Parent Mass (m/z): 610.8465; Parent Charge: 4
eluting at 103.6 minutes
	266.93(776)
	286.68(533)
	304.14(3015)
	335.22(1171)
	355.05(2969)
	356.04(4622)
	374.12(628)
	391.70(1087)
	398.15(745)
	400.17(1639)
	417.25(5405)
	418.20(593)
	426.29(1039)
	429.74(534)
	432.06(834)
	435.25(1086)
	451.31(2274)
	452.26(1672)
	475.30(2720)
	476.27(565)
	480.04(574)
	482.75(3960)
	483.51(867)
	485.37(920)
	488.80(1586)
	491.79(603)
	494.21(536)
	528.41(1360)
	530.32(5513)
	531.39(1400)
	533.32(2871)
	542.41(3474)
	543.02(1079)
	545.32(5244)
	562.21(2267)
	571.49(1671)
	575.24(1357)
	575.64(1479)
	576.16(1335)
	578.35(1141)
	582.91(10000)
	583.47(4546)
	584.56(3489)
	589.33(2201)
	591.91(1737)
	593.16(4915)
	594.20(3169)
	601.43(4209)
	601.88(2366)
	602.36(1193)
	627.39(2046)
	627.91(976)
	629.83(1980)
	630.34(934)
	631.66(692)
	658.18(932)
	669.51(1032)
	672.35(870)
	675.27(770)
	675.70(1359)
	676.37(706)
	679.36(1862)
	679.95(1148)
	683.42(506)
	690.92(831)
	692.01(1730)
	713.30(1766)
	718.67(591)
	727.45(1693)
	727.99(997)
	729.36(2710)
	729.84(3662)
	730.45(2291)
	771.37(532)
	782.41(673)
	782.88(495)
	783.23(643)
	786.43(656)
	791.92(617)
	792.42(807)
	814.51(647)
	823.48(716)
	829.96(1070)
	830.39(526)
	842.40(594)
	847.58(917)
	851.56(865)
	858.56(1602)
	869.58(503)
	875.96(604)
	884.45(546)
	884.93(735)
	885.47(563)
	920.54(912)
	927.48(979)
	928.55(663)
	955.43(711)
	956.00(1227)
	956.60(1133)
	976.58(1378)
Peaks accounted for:
y2	304.14
y3	417.25
y4	530.32
y5	601.43
y6	672.35
y7	729.36
y8	858.56
y8++	429.74
y9++	494.21
y12++	629.83
y13++	679.36
y14++	729.84
y15++	786.43
y16++	829.96
b2	475.30
b4	669.51
b5	782.41
b6	869.58
b10++	627.39
b11++	692.01
b12++	727.45
b13++	791.92
b16++	920.54
b17++	956.00
y3-NH3	400.17
b6-H2O	851.56
b15-H2O++	875.96
y3 isotope	418.20
b2 isotope	476.27
y4 isotope	531.39
Suggested sequence: [TMTpro]-VAPPLSLTVAEAEEGAAILER (0.99)
Formula: C102[13C]7H183N25[15N]2O35; Error: +1.0 ppm; Backbone bonds with an ion: 17 of 20; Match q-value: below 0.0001; Protein's organism: Streptomyces formicae

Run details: In terms of species, the sample is from Streptomyces formicae. Sample conditions: material: whole-cell biomass; medium: SFM agar; time: 5 days growth. Cleavage enzyme: trypsin. The instrument in this experiment was Orbitrap Eclipse; ions were fragmented by CID. Expect fragment mass errors of up to 0.5 m/z.